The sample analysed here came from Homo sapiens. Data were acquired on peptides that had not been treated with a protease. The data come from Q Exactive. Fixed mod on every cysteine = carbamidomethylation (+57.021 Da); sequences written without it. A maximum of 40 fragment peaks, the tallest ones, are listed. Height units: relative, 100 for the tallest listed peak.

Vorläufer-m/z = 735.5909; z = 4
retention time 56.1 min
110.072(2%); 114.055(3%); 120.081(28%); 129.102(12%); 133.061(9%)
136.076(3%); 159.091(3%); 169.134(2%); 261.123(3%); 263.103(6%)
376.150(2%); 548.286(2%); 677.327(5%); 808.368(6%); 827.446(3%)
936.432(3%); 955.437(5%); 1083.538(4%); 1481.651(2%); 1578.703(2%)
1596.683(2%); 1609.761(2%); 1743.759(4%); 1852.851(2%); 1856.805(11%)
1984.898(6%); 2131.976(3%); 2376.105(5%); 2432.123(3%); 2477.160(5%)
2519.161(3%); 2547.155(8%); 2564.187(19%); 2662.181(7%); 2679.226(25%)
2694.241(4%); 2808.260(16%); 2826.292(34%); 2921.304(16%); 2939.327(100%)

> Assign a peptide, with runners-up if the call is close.
  (+42.01)-AFDSTWKVDRSENYDKFMEKMGVN (prob. 99%)

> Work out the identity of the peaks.
y1: 133.061
y5: 548.286
y6: 677.327
y7: 808.368
y8: 955.437
y9: 1083.538
y19: 2376.105
y20: 2477.160
y21: 2564.187
y22: 2679.226
y23: 2826.292
b1: 114.055
b2: 261.123
b3: 376.150
b13: 1578.703
b15: 1856.805
b16: 1984.898
b17: 2131.976
b23^3+: 936.432
y21-17: 2547.155
y22-17: 2662.181
y23-18: 2808.260
parent: 2939.327
internal FD: 263.103
imm F: 120.081
imm Y: 136.076
imm W: 159.091

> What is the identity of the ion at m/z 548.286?
Ion: y5. m/z: 548.286. Corresponds to the last 5 residues (KMGVN), charge 1+.

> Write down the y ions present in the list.
y1, y5, y6, y7, y8, y9, y19, y20, y21, y22 and y23.